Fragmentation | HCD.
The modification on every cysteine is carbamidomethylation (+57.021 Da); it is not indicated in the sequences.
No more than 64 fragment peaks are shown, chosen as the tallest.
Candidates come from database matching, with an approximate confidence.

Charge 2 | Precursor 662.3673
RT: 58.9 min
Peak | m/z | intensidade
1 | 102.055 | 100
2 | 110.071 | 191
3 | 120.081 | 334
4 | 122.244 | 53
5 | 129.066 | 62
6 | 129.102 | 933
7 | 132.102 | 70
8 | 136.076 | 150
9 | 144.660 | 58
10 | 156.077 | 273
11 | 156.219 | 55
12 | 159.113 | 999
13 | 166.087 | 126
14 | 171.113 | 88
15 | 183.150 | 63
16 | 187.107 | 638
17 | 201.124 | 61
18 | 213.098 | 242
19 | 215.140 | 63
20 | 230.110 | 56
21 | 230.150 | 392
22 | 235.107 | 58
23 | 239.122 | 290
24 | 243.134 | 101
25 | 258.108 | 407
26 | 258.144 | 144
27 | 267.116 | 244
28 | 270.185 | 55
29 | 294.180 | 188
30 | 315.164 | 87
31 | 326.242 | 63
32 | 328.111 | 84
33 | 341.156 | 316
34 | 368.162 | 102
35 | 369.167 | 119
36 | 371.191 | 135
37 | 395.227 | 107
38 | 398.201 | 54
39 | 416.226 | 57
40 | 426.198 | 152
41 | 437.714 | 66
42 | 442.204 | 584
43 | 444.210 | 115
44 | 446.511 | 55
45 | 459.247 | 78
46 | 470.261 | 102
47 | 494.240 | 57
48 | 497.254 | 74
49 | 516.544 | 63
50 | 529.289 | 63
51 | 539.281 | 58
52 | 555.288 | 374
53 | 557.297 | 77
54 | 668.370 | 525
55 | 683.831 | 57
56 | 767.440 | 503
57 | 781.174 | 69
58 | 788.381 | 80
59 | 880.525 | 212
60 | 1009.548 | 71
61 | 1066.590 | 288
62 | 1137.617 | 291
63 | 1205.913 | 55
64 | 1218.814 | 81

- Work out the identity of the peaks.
  a2	159.11
b2	187.11
y5	442.20
y7	668.37
y8	767.44
internal AGE	258.11
a3	230.15
y6	555.29
y4	341.16
y12	1137.62
y11	1066.59
y1	156.08
y2	213.10
y9	880.53
immonium H	110.07
b5-H2O	426.20
b3	258.14
internal AGEI	371.19
b5	444.21
internal EI	243.13
immonium E	102.06
internal VA	171.11
b4	315.16
b6	557.30
internal IT	215.14
internal IVL	326.24
internal AG	129.07
b6-H2O	539.28

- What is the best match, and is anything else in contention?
  SVAGEIVLITGAGH
Conf.: 99%

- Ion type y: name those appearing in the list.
  y1, y2, y4, y5, y6, y7, y8, y9, y11 and y12.